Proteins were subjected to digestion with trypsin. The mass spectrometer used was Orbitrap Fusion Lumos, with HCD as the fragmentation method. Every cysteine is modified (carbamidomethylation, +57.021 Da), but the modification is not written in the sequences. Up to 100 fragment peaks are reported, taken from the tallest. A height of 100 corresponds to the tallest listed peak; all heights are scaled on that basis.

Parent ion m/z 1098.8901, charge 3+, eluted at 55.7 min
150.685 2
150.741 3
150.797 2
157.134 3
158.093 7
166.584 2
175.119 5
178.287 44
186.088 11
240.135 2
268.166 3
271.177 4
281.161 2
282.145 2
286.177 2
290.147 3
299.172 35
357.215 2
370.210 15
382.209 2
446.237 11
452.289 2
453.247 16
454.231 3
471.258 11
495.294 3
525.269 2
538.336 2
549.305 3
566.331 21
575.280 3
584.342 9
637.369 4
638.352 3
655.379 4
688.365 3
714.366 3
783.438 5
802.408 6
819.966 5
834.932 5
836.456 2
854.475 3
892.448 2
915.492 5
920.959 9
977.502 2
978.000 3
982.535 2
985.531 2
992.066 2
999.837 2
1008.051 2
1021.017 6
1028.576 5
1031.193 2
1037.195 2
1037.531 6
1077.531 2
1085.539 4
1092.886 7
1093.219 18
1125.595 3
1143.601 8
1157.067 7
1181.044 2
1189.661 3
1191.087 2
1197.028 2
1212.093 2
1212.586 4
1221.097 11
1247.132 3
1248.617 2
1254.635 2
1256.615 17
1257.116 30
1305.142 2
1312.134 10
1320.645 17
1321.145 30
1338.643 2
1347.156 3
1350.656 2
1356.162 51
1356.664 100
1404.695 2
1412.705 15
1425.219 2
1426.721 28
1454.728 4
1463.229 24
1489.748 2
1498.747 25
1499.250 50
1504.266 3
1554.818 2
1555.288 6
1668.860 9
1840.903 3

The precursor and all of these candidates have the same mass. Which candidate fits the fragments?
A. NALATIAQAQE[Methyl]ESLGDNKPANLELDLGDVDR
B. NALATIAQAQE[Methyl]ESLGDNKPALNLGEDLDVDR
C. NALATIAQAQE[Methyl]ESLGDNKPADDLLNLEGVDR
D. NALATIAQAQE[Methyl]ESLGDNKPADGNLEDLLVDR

(C)
Matched b and y ion counts: 33 for A, 33 for B, 41 for C and 34 for D.

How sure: fairly high, 85%
Peak assignments: y1 = 175.119; y2 = 290.147; y4 = 446.237; y5 = 575.280; y6 = 688.365; y7 = 802.408; y8 = 915.492; y9 = 1028.576; y10 = 1143.601; y13 = 1426.721; y14 = 1554.818; y15 = 1668.860; y15^2+ = 834.932; y16^2+ = 892.448; y17 = 1840.903; y17^2+ = 920.959; y18^2+ = 977.502; y19^2+ = 1021.017; y20^2+ = 1085.539; y21^2+ = 1157.067; y22^2+ = 1221.097; y23^2+ = 1256.615; y24^2+ = 1320.645; y25^2+ = 1356.162; y26^2+ = 1412.705; y27^2+ = 1463.229; y28^2+ = 1498.747; y29^2+ = 1555.288; y29^3+ = 1037.195; b2 = 186.088; b3 = 299.172; b4 = 370.210; b5 = 471.258; b6 = 584.342; b7 = 655.379; b8 = 783.438; b9 = 854.475; b10 = 982.535; b11 = 1125.595; b12 = 1254.635; b24^2+ = 1247.132; b27^2+ = 1425.219; y22-H2O^2+ = 1212.093; y22-NH3^2+ = 1212.586; y24-NH3^2+ = 1312.134; y25-H2O^2+ = 1347.156; y28-H2O^2+ = 1489.748; b3-H2O = 281.161; b3-NH3 = 282.145; b5-H2O = 453.247; b5-NH3 = 454.231; b6-H2O = 566.331; b7-H2O = 637.369; b7-NH3 = 638.352; a2 = 158.093; a3 = 271.177; precursor-H2O^3+ = 1092.886; precursor-NH3^3+ = 1093.219; int(LAT-H2O) = 268.166; int(LAT) = 286.177; int(ALAT) = 357.215; y18^2+ M+1 = 978.000; y29^3+ M+1 = 1037.531; y23^2+ M+1 = 1257.116; y24^2+ M+1 = 1321.145; y25^2+ M+1 = 1356.664; y28^2+ M+1 = 1499.250